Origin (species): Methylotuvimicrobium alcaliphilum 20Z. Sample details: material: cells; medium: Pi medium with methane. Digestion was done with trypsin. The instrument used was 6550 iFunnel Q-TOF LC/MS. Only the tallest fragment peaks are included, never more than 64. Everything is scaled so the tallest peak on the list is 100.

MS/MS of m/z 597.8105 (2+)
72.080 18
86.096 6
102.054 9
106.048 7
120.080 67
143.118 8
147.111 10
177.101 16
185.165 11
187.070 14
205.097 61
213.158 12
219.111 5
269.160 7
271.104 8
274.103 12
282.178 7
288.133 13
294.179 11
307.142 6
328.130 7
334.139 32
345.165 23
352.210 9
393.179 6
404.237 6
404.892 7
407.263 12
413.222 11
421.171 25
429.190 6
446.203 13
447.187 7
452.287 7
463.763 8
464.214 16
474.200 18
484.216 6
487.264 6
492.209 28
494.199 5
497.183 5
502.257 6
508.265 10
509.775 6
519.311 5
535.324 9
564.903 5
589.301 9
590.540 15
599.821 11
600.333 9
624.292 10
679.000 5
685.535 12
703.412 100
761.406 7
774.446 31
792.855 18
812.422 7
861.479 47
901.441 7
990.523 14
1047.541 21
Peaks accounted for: y(7) at 703.412 | immonium F at 120.080 | b(2) at 205.097 | y(9) at 861.479 | b(3) at 334.139 | y(8) at 774.446 | b(5) at 492.209 | b(4) at 421.171 | y(11) at 1047.541 | b(5)-H2O at 474.200 | a(2) at 177.101 | a(5) at 464.214 | int. GE at 187.070 | y(10) at 990.523 | int. GES at 274.103 | y(3) at 407.263 | y(2) at 294.179 | y(1) at 147.111 | y(5) at 535.324 | immonium E at 102.054 | y(7)(2+) at 352.210 | precursor-NH3(2+) at 589.301 | b(10) at 901.441 | immonium L/I at 86.096 | a(4) at 393.179
Putative peptide: FGESAPAGALFK
Match probability: 0.99
Next best: none close
Elemental formula: C56H83N13O16
Share of listed intensity explained: 63%
Bonds covered: 9 of 11
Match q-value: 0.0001
Source protein: Transketolase (tkt, G4T0K3)
Protein positions: 642-653
Species: Methylotuvimicrobium alcaliphilum
Precursor neutral mass: 1193.606 Da
Residues whose order the peaks leave open: P6-A7, G8-A9